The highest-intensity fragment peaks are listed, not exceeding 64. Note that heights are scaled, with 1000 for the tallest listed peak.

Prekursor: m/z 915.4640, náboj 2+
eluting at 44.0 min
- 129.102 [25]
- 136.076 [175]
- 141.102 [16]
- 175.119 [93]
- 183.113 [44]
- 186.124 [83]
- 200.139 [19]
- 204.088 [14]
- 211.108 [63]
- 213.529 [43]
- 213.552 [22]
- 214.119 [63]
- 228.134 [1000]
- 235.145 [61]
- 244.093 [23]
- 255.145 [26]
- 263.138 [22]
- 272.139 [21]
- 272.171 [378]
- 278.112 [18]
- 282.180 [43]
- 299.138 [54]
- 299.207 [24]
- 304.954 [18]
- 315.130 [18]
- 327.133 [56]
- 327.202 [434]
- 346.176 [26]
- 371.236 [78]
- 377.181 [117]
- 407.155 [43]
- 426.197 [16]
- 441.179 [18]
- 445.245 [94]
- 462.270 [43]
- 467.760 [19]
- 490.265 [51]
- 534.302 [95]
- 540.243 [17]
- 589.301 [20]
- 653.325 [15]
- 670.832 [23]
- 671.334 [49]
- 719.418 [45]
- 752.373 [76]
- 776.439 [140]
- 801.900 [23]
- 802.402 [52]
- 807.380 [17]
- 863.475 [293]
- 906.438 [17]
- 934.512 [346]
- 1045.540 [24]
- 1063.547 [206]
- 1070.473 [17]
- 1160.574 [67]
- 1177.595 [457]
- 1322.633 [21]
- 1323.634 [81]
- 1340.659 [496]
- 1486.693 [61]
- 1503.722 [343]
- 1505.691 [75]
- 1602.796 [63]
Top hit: INVYYNEASGGKYVPR, probability 99%
Modified residues: none | Molecular formula: C83H124N22O25 | Precursor error: +1.4 ppm | Share of listed intensity explained: 89% | Bonds covered: 13 of 15 | Taxon: Dreissena polymorpha
Fragment matches: 175.12 y1+, 272.17 y2+, 371.24 y3+, 534.30 y4+, 719.42 y6+, 776.44 y7+, 863.48 y8+, 934.51 y9+, 467.76 y9++, 1063.55 y10+, 1177.60 y11+, 589.30 y11++, 1340.66 y12+, 670.83 y12++, 1503.72 y13+, 1602.80 y14+, 801.90 y14++, 228.13 b2+, 327.20 b3+, 490.27 b4+, 653.33 b5+, 255.15 y2-NH3+, 1045.54 y10-H2O+, 1160.57 y11-NH3+, 1323.63 y12-NH3+, 1486.69 y13-NH3+, 211.11 b2-NH3+, 200.14 a2+, 299.21 a3+, 462.27 a4+, 186.12 internal GK, 214.12 internal NV, 235.15 internal VY-CO, 244.09 internal NE, 263.14 internal VY, 278.11 internal YN, 299.14 internal YY-CO, 315.13 internal NEA, 327.13 internal YY, 377.18 internal NVY, 407.16 internal YNE, 441.18 internal YYN, 540.24 internal NVYY, 136.08 immonium Y

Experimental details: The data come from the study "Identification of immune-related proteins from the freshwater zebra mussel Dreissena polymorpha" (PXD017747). The sample under study is from Dreissena polymorpha. Hemolymph centrifuged into hemocytes (Tri-reagent extraction) and plasma (acetone precipitation); short SDS-PAGE migration, single band, trypsin digestion; nanoLC C18 90 min gradient, Q Exactive HF data-dependent Top20, spectral counting. Proteins were proteolysed with trypsin. Recorded on Q Exactive HF.